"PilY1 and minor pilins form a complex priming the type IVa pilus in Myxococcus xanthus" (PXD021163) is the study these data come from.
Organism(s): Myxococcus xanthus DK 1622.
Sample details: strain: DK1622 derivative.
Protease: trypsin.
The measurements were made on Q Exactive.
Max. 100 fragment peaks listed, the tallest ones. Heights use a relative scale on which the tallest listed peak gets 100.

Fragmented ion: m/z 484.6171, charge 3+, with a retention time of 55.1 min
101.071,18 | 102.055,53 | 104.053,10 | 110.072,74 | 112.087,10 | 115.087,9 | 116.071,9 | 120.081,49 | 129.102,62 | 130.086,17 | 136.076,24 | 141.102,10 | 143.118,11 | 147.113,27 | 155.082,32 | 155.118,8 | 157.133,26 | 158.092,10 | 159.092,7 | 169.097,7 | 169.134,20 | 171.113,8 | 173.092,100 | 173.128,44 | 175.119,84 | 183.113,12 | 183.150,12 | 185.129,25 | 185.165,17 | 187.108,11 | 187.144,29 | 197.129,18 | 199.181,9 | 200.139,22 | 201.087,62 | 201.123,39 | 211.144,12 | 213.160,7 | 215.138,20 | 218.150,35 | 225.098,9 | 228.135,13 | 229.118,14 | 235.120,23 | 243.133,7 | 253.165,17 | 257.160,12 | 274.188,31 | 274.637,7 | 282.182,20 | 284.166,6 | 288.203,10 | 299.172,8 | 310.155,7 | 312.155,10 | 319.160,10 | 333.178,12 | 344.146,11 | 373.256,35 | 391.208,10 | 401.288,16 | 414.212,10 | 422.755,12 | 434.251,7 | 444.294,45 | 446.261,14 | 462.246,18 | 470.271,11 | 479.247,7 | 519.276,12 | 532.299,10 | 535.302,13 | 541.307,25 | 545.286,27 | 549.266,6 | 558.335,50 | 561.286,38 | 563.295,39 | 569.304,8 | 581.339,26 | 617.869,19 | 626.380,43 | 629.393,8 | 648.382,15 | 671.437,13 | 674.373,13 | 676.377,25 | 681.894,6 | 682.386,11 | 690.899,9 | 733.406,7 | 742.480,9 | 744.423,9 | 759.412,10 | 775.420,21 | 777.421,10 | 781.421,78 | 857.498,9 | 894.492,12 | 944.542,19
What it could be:
* AELRPVDLNAVVR	confident
Modified residues: none
Molecular formula: C63H110N20O19
Monoisotopic mass: 1450.8256 Da
Error: +2.7 ppm
Matched intensity: 36%
Bonds covered: 10 of 12
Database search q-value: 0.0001
Protein: histidine kinase (MXAN_4444, Q1D408)
Taxon: Myxococcus xanthus
Neutral mass: 1450.829 Da
Order not fixed by the main ion series: L3-R4, V6-D7
Assigned peaks: 175.119 y1 | 274.188 y2 | 373.256 y3 | 444.294 y4 | 558.335 y5 | 626.380 y11²⁺ | 690.899 y12²⁺ | 201.087 b2 | 470.271 b4 | 284.166 b5²⁺ | 781.421 b7 | 158.092 y1-NH3 | 257.160 y2-NH3 | 541.307 y5-NH3 | 434.251 y8-H2O²⁺ | 617.869 y11-NH3²⁺ | 681.894 y12-H2O²⁺ | 682.386 y12-NH3²⁺ | 648.382 b6-H2O | 173.092 a2 | 299.172 internal-LNA | 312.155 internal-PVD | 102.055 immonium E | 112.087 immonium R-NH3